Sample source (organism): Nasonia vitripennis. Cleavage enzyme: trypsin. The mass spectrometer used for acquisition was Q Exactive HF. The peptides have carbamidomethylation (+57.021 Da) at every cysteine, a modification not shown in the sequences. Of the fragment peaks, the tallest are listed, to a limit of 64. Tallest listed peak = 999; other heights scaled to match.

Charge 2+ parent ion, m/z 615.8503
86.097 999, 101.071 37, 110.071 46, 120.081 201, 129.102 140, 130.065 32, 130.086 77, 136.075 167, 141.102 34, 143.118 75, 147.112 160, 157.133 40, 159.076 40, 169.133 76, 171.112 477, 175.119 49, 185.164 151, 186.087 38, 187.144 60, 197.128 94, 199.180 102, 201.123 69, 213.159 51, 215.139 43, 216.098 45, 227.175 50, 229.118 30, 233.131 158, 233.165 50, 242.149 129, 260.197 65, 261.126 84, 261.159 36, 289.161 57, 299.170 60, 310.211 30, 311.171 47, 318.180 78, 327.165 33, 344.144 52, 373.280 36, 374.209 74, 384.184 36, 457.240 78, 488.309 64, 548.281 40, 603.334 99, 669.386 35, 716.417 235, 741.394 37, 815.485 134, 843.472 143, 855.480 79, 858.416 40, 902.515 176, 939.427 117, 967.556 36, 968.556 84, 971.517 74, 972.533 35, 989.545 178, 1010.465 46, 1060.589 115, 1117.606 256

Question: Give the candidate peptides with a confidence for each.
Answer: IGASSVLDDIIK (high)

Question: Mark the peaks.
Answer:
* 147.112 = y1
* 260.197 = y2
* 373.280 = y3
* 488.309 = y4
* 603.334 = y5
* 716.417 = y6
* 815.485 = y7
* 902.515 = y8
* 989.545 = y9
* 1060.589 = y10
* 1117.606 = y11
* 171.112 = b2
* 242.149 = b3
* 858.416 = b9
* 129.102 = y1-H2O
* 130.086 = y1-NH3
* 311.171 = b4-H2O
* 143.118 = a2
* 159.076 = internal AS
* 185.164 = internal VL-CO
* 199.180 = internal II-CO
* 201.123 = internal LD-CO
* 213.159 = internal VL
* 216.098 = internal GAS
* 227.175 = internal II
* 229.118 = internal LD
* 344.144 = internal LDD
* 86.097 = immonium L/I

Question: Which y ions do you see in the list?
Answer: y1, y2, y3, y4, y5, y6, y7, y8, y9, y10 and y11.

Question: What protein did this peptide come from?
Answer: deoxyribose-phosphate aldolase (100113522, A0A7M7LR85), residues 286 to 297.

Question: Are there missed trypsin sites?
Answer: It has none.

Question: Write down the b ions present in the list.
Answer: b2, b3 and b9.